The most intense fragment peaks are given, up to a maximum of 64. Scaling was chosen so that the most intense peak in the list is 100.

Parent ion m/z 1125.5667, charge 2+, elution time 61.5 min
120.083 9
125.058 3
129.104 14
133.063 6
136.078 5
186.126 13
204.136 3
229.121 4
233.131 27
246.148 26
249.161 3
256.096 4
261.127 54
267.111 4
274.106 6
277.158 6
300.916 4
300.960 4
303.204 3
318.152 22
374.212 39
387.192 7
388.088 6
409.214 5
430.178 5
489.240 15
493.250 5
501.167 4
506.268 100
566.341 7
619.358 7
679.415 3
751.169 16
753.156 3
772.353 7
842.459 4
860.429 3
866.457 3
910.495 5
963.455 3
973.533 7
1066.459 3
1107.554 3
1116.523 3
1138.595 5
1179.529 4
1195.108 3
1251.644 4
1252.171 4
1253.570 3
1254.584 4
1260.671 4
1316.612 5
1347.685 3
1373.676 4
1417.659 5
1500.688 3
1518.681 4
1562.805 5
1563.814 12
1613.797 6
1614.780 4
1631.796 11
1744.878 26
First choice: ADVGSENVMYIHTTLIPYLN
Conf.: 0.90
Monoisotopic mass: 2249.1038 Da; Mass error: +6.7 ppm; Intensity explained: 48%; Bonds covered: 9 of 19; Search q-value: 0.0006; Protein: CTP synthase (pyrG, A0AAW9JQY5); Location: 163-182; Protein's organism: Carnobacterium maltaromaticum; Order taken from the database: A1-V8, M9-Y10, I11-H12, T14-L15
Ions assigned:
120.083 9 unknown
125.058 3 unknown
129.104 14 unknown
133.063 6 y1
136.078 5 immonium Y
186.126 13 unknown
204.136 3 unknown
229.121 4 y2-NH3
233.131 27 unknown
246.148 26 y2
249.161 3 unknown
256.096 4 internal GSE-H2O
261.127 54 unknown
267.111 4 unknown
274.106 6 internal GSE
277.158 6 unknown
300.916 4 unknown
300.960 4 unknown
303.204 3 unknown
318.152 22 unknown
374.212 39 internal IPY
387.192 7 unknown
388.088 6 unknown
409.214 5 y3
430.178 5 unknown
489.240 15 y4-NH3
493.250 5 unknown
501.167 4 unknown
506.268 100 y4
566.341 7 unknown
619.358 7 y5
679.415 3 unknown
751.169 16 unknown
753.156 3 unknown
772.353 7 b8
842.459 4 unknown
860.429 3 unknown
866.457 3 unknown
910.495 5 unknown
963.455 3 unknown
973.533 7 unknown
1066.459 3 b10
1107.554 3 unknown
1116.523 3 unknown
1138.595 5 unknown
1179.529 4 unknown
1195.108 3 unknown
1251.644 4 unknown
1252.171 4 unknown
1253.570 3 unknown
1254.584 4 unknown
1260.671 4 unknown
1316.612 5 b12
1347.685 3 unknown
1373.676 4 unknown
1417.659 5 b13
1500.688 3 b14-H2O
1518.681 4 unknown
1562.805 5 unknown
1563.814 12 unknown
1613.797 6 b15-H2O
1614.780 4 b15-NH3
1631.796 11 b15
1744.878 26 b16

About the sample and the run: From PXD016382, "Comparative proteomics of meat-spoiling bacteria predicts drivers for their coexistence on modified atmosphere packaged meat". Experimental condition: material: bacterial cells; medium: meat simulation medium; time: exponential growth phase. For digestion, trypsin was used. MS instrument: Q Exactive HF-X | fragmentation: HCD.